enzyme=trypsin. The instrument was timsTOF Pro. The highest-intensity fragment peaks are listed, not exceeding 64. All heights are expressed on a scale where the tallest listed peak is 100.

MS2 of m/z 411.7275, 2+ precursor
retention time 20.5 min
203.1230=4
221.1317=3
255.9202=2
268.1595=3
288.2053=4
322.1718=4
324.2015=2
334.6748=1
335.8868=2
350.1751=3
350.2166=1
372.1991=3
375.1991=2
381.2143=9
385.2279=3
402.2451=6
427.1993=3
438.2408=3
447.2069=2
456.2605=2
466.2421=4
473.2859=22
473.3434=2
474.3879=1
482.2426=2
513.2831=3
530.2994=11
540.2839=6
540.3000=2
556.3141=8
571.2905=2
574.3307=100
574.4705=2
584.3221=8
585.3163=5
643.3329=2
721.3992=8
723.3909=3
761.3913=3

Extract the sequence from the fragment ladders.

The 2+ precursor at m/z 411.7275 corresponds to a neutral mass of 821.440 Da.

y-ion series, C-terminus onward, starting at 19.018 (water plus a proton):
y2 288.2053: +269.1875 = maybe L/I + R; order not shown
y3 402.2451: +114.0398 = N
y4 473.2859: +71.0408 = A
y5 574.3307: +101.0448 = T
y6 721.3992: +147.0685 = F
Final y -> MH+: 101.05 = T

The steps fix TFTAN<gap 269.1875>, where a mass stands for residues that they leave open.

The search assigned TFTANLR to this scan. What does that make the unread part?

Gap 269.1875 -> LR (269.185)
Whole peptide: calculated 821.440 Da, measured 821.440.

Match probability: 99%
Assignments: [(574.3307, "y5"), (473.2859, "y4"), (556.3141, "y5-H2O"), (721.3992, "y6"), (402.2451, "y3"), (322.1718, "a3"), (288.2053, "y2"), (350.1751, "b3"), (221.1317, "a2"), (456.2605, "y4-NH3")]